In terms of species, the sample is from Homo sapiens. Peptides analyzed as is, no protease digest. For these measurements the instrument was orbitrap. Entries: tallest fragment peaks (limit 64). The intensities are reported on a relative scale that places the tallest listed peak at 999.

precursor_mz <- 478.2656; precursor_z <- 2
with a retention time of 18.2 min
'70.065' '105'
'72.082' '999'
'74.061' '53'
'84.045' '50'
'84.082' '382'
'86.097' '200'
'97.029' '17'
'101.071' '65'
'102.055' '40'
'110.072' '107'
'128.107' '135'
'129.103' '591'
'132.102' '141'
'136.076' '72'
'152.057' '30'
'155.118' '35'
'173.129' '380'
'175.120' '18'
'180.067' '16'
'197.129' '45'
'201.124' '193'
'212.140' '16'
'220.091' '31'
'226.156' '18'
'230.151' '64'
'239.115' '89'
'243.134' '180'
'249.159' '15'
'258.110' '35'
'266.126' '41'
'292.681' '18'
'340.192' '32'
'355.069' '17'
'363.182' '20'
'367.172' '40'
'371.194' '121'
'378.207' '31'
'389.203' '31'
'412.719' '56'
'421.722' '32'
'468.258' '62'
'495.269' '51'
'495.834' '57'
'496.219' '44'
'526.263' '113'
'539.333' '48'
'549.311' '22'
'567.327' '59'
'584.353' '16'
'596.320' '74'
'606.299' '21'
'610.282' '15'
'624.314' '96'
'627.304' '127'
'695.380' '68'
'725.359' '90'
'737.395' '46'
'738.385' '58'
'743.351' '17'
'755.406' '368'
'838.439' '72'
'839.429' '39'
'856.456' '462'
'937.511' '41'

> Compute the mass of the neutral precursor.
By the relation M = (m/z − 1.00728) × 2, M is 954.517 Da.

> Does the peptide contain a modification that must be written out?
No, none to report.

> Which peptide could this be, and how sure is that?
VTKTHQEL
Confidence in the match: 0.99
Alternative assignments: none in contention

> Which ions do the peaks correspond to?
immonium V at 72.08, immonium T at 74.06, immonium E-H2O at 84.05, immonium K-NH3 at 84.08, immonium L/I at 86.10, immonium Q at 101.07, immonium E at 102.06, immonium H at 110.07, y1 at 132.10, a2 at 173.13, b2 at 201.12, int(TK-H2O) at 212.14, int(TK) at 230.15, int(TH) at 239.12, y2-H2O at 243.13, int(QE) at 258.11, int(HQ) at 266.13, int(THQ) at 367.17, y3-H2O at 371.19, y6++ at 378.21, y3 at 389.20, b7++ at 412.72, int(TKTH) at 468.26, int(KTHQ) at 495.27, int(THQE) at 496.22, y4 at 526.26, a5 at 539.33, b5-H2O at 549.31, b5 at 567.33, y5-NH3 at 610.28, b6 at 695.38, y6-H2O at 737.40, y6-NH3 at 738.39, y6 at 755.41, y7-H2O at 838.44, y7-NH3 at 839.43, y7 at 856.46